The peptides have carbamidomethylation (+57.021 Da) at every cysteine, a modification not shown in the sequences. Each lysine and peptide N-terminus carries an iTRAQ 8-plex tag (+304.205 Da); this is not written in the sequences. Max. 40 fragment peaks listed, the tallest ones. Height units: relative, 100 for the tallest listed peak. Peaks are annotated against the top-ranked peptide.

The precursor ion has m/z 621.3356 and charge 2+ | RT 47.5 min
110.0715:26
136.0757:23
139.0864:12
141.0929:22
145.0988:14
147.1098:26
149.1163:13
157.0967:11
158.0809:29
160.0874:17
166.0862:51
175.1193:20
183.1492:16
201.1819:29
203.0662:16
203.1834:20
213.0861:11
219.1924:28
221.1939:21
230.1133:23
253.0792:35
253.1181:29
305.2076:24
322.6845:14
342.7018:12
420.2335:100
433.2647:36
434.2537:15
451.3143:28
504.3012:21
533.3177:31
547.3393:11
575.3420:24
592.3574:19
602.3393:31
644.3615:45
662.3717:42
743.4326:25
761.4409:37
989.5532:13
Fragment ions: [(166.0862, "y1"), (230.1133, "int(AAS)"), (253.1181, "y2"), (433.2647, "b1"), (504.3012, "b2"), (547.3393, "a3"), (575.3420, "b3"), (644.3615, "b4-H2O"), (662.3717, "b4"), (743.4326, "b5-H2O"), (761.4409, "b5"), (989.5532, "b7")]
Ranking:
* QAASVIDSF (confidence 0.99)
Modified residues: only the fixed ones | Monoisotopic mass: 1240.6606 Da | Precursor mass error: -3.2 ppm | Bond coverage: 7 of 8 | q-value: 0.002 | Source protein: Uncharacterized protein (C7M84_008995, A0A3R7MC62) | Species: Penaeus vannamei | Termini: one end was not made by the enzyme | Residues the ladder does not order: I6-D7

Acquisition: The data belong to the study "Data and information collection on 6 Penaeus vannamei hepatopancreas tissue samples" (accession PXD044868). The sample analysed here came from Penaeus vannamei. Sample details: material: hepatopancreas; treatment: white spot syndrome virus infection; time: 12 h post infection. Enzyme: trypsin. Instrument | Q Exactive HF.